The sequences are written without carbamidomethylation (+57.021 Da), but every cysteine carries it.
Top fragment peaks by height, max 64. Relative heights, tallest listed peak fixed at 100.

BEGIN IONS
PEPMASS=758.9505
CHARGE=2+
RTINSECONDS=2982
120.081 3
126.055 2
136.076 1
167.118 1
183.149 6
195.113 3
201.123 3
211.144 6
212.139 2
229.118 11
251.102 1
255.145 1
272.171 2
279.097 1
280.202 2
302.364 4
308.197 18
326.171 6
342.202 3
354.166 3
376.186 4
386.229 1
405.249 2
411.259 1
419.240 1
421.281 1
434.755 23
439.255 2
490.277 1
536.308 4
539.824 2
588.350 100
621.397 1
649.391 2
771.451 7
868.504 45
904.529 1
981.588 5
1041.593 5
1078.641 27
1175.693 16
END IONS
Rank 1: IDIPPLPPALAFPR (confidence 0.99)
Modifications: none; Elemental formula: C74H117N17O17; Mass error: +3.4 ppm; Explained intensity: 92%; Backbone bonds with an ion: 9 of 13; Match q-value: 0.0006; Precursor neutral mass: 1515.886 Da; Residues the ladder does not order: I1-D2, P8-L10, P13-R14
Assigned peaks: 120.081 immonium F, 167.118 PP-CO internal, 183.149 IP-CO internal, 195.113 PP internal, 201.123 a2, 211.144 IP internal, 229.118 b2, 255.145 y2-NH3, 272.171 y2, 308.197 IPP internal, 326.171 DIP internal, 342.202 b3, 386.229 y7^2, 405.249 PPLP internal, 411.259 a4, 419.240 y3, 421.281 IPPL internal, 434.755 y8^2, 439.255 b4, 490.277 y4, 536.308 b5, 539.824 y10^2, 588.350 y11^2, 621.397 a6, 649.391 b6, 771.451 y7, 868.504 y8, 981.588 y9, 1078.641 y10, 1175.693 y11

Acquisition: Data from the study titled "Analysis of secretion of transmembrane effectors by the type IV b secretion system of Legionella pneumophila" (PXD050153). Sample origin: Legionella pneumophila. Cleavage enzyme: trypsin. Spectra were recorded on Q Exactive using HCD fragmentation.